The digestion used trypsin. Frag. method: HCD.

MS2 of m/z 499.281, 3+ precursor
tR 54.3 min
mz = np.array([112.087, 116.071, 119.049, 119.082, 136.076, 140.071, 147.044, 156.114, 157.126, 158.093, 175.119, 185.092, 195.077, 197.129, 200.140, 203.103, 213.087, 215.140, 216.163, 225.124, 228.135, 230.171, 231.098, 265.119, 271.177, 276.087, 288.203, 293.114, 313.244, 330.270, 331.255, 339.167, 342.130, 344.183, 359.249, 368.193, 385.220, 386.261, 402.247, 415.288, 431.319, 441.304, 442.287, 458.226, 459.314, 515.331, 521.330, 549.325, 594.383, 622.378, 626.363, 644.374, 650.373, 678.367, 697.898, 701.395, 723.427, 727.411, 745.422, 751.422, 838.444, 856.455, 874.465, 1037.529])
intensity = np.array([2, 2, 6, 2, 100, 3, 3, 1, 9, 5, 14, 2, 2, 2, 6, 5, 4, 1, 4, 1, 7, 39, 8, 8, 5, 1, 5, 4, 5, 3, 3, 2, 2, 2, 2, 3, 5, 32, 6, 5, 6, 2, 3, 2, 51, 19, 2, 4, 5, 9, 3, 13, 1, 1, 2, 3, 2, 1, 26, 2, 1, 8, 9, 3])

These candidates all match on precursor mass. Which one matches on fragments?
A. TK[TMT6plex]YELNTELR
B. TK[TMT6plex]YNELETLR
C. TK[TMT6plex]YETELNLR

The answer is C, TK[TMT6plex]YETELNLR. A count of matched b and y ions gives 9 for A, 7 for B and 12 for C.

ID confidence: 0.99
Ion assignments: 175.119 y1, 288.203 y2, 402.247 y3, 515.331 y4, 644.374 y5, 745.422 y6, 874.465 y7, 1037.529 y8, 697.898 y9++, 459.314 b2, 622.378 b3, 751.422 b4, 158.093 y1-NH3, 271.177 y2-NH3, 385.220 y3-NH3, 626.363 y5-H2O, 727.411 y6-H2O, 856.455 y7-H2O, 441.304 b2-H2O, 442.287 b2-NH3, 431.319 a2, 594.383 a3, 723.427 a4, 200.140 int LN-CO, 203.103 int ET-CO, 213.087 int ET-H2O, 228.135 int LN, 231.098 int ET, 265.119 int YE-CO, 293.114 int YE, 344.183 int TEL, 458.226 int TELN, 521.330 int K[TMT6plex]Y, 650.373 int K[TMT6plex]YE, 112.087 imm(R-NH3), 136.076 imm(Y), 230.171 intact tag